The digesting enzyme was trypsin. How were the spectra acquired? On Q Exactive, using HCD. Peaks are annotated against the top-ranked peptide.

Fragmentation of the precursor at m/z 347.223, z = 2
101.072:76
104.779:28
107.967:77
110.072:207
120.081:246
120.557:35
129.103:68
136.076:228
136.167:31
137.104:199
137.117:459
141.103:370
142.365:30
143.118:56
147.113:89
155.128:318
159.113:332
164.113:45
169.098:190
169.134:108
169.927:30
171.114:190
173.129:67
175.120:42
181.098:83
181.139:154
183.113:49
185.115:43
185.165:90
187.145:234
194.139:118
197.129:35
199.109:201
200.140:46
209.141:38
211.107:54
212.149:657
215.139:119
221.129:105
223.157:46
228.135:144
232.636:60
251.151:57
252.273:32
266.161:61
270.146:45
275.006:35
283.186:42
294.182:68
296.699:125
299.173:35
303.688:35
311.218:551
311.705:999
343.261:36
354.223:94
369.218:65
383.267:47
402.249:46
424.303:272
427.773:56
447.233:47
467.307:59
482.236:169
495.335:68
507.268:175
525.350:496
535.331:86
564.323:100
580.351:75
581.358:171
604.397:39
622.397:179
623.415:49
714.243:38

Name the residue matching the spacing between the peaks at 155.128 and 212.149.
Measured gap 57.021 versus residue mass 57.021: a match to glycine (G).

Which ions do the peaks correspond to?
[(155.128, "y1"), (212.149, "y2"), (311.218, "y3"), (424.303, "y4"), (525.350, "y5"), (311.705, "y6^2"), (169.098, "b2"), (270.146, "b3"), (137.117, "y1-18"), (194.139, "y2-18"), (604.397, "y6-18"), (141.103, "a2"), (171.114, "int. PT-28"), (181.098, "int. PT-18"), (187.145, "int. TI-28"), (197.129, "int. TI-18"), (199.109, "int. PT"), (215.139, "int. TI")]

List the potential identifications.
APTIVGK[+8.0142]
Chance of being right: 99%
Lower-ranked matches: none found

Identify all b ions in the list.
b2 and b3.

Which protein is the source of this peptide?
Dolichyl-diphosphooligosaccharide--protein glycosyltransferase 48 kDa subunit (DDOST, P39656), residues 183 to 189.